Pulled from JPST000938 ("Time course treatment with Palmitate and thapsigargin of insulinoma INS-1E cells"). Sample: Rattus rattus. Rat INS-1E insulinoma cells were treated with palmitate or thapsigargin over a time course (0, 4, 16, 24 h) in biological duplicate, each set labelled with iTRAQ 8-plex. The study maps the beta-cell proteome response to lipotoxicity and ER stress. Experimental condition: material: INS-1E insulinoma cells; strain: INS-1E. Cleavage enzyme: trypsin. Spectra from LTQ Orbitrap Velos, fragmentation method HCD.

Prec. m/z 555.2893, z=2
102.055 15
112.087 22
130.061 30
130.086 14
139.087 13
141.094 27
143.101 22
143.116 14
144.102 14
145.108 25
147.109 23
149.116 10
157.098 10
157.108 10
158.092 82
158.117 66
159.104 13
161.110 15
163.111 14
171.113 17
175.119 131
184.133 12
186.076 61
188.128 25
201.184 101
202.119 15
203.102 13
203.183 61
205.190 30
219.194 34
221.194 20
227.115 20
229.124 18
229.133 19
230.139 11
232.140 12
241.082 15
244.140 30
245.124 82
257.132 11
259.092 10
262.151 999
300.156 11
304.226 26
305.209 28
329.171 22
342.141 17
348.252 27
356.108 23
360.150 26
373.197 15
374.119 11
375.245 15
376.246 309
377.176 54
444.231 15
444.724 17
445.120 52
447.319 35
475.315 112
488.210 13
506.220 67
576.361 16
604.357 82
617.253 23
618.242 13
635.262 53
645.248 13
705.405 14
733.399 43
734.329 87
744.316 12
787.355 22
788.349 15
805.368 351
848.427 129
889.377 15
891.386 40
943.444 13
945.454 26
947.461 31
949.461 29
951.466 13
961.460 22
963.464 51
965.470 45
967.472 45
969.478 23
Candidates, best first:
1. [+304.2054]-AVEEDSR, confident, 99%
Modifications: an iTRAQ 8-plex tag on the N-terminus
Molecular formula: C38[13C]7H76N13[15N]O18
Theoretical neutral mass: 1108.5667 Da
Precursor mass error: -2.4 ppm
Intensity explained: 59%
Bond coverage: 6 of 6
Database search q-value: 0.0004
From protein: Dual E2 ubiquitin-conjugating enzyme/E3 ubiquitin-protein ligase BIRC6 (Birc6, A0A0G2JZ53)
Position in protein: 2044-2050
Precursor neutral mass: 1108.564 Da
Peaks accounted for: 175.119 is y1, 262.151 is y2, 377.176 is y3, 506.220 is y4, 635.262 is y5, 734.329 is y6, 376.246 is b1, 475.315 is b2, 604.357 is b3, 733.399 is b4, 848.427 is b5, 157.108 is y1-H2O, 158.092 is y1-NH3, 244.140 is y2-H2O, 245.124 is y2-NH3, 360.150 is y3-NH3, 488.210 is y4-H2O, 617.253 is y5-H2O, 618.242 is y5-NH3, 348.252 is a1, 447.319 is a2, 576.361 is a3, 705.405 is a4, 241.082 is internal-EE-H2O, 259.092 is internal-EE, 356.108 is internal-EED-H2O, 374.119 is internal-EED, 102.055 is imm E, 112.087 is imm R-NH3, 305.209 is intact tag